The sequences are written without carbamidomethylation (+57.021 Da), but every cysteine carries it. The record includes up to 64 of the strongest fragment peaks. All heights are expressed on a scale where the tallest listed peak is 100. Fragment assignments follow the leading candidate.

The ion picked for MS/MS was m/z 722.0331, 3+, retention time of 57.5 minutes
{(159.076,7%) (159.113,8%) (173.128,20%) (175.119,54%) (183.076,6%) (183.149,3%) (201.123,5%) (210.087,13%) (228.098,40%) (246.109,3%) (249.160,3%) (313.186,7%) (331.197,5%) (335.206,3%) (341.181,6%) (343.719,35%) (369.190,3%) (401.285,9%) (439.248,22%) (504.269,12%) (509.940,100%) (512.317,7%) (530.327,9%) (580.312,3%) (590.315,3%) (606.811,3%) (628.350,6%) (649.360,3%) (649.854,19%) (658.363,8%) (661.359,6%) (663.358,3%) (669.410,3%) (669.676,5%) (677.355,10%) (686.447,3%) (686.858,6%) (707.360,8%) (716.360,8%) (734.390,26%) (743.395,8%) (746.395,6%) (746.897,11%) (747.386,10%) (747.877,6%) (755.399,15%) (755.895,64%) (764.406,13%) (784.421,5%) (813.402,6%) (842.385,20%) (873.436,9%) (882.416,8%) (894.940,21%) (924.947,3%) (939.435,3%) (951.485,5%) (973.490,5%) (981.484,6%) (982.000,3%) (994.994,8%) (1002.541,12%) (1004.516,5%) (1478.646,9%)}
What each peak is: 175.119 -> y1, 401.285 -> y3, 530.327 -> y4, 343.719 -> y5²⁺, 580.312 -> y9²⁺, 658.363 -> y10²⁺, 764.406 -> y12²⁺, 159.076 -> b2, 246.109 -> b3, 1478.646 -> b13, 882.416 -> b15²⁺, 512.317 -> y4-H2O, 669.410 -> y5-NH3, 335.206 -> y5-NH3²⁺, 784.421 -> y6-NH3, 649.360 -> y10-H2O²⁺, 649.854 -> y10-NH3²⁺, 707.360 -> y11-NH3²⁺, 755.399 -> y12-H2O²⁺, 755.895 -> y12-NH3²⁺, 813.402 -> y13-NH3²⁺, 894.940 -> y14-NH3²⁺, 951.485 -> y15-NH3²⁺, 994.994 -> y16-NH3²⁺, 228.098 -> b3-H2O, 341.181 -> b4-H2O, 716.360 -> p-NH3³⁺, 173.128 -> internal SI-CO, 201.123 -> internal SI, 369.190 -> internal PDR
Best candidate: GTSIYDPDRMNLDRELIR [0.99]
Mods: none
Molecular formula: C91H150N28O31S
Monoisotopic mass: 2163.0743 Da
Error: +1.5 ppm
Matched intensity: 53%
Cleavages seen: 9 of 17
Source protein: Outer membrane protein assembly factor BamA (bamA, N0B5K9)
Protein positions: 223-240

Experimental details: Sample from Hyphomicrobium sp. MC8b. Sample details: strain: MC8b; material: cells; medium: mineral minimal medium; time: exponential phase; genome: PRJEB40967. enzyme=trypsin. Instrument used: Q Exactive HF.